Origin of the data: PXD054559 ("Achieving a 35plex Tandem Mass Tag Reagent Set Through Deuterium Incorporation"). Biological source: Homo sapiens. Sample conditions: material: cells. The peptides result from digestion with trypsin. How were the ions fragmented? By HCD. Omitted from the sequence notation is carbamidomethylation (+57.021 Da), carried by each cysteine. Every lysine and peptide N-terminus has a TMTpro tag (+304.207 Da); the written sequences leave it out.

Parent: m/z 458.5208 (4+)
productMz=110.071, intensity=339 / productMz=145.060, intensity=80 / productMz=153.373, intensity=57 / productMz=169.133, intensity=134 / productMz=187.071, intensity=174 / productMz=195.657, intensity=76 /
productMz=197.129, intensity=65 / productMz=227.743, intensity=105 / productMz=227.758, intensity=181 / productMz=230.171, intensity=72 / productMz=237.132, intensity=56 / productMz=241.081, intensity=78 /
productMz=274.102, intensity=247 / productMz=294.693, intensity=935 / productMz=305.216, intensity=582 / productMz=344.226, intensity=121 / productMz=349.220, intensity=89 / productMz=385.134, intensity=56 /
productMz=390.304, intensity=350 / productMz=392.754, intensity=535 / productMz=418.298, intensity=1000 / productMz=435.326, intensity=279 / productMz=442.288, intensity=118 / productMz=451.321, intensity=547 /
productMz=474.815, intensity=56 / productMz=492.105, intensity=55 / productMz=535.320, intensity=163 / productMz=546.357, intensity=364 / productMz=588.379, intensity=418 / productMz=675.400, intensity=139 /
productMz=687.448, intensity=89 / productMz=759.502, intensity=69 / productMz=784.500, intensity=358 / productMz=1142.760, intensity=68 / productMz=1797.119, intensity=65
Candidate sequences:
1. LQESGEVPVHK - 0.99
Mods: only the fixed ones | Calculated mass: 1830.0496 Da | Backbone bonds with an ion: 9 of 10 | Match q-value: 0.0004 | From protein: Protein lin-7 homolog A (LIN7A, O14910) | Neutral mass: 1830.054 Da | Order not shown by the fragments: G5-E6
What each peak is:
productMz=110.071, intensity=339, assignment=immonium H / productMz=145.060, intensity=80, assignment=internal-SG / productMz=153.373, intensity=57, assignment=? / productMz=169.133, intensity=134, assignment=internal-VP-CO / productMz=187.071, intensity=174, assignment=internal-GE / productMz=195.657, intensity=76, assignment=? /
productMz=197.129, intensity=65, assignment=internal-VP / productMz=227.743, intensity=105, assignment=? / productMz=227.758, intensity=181, assignment=? / productMz=230.171, intensity=72, assignment=? / productMz=237.132, intensity=56, assignment=? / productMz=241.081, intensity=78, assignment=? /
productMz=274.102, intensity=247, assignment=internal-ESG / productMz=294.693, intensity=935, assignment=y2++ / productMz=305.216, intensity=582, assignment=intact tag / productMz=344.226, intensity=121, assignment=y3++ / productMz=349.220, intensity=89, assignment=? / productMz=385.134, intensity=56, assignment=? /
productMz=390.304, intensity=350, assignment=a1+ / productMz=392.754, intensity=535, assignment=y4++ / productMz=418.298, intensity=1000, assignment=b1+ / productMz=435.326, intensity=279, assignment=? / productMz=442.288, intensity=118, assignment=y5++ / productMz=451.321, intensity=547, assignment=y1+ /
productMz=474.815, intensity=56, assignment=? / productMz=492.105, intensity=55, assignment=? / productMz=535.320, intensity=163, assignment=y7++ / productMz=546.357, intensity=364, assignment=b2+ / productMz=588.379, intensity=418, assignment=y2+ / productMz=675.400, intensity=139, assignment=b3+ /
productMz=687.448, intensity=89, assignment=y3+ / productMz=759.502, intensity=69, assignment=? / productMz=784.500, intensity=358, assignment=y4+ / productMz=1142.760, intensity=68, assignment=? / productMz=1797.119, intensity=65, assignment=?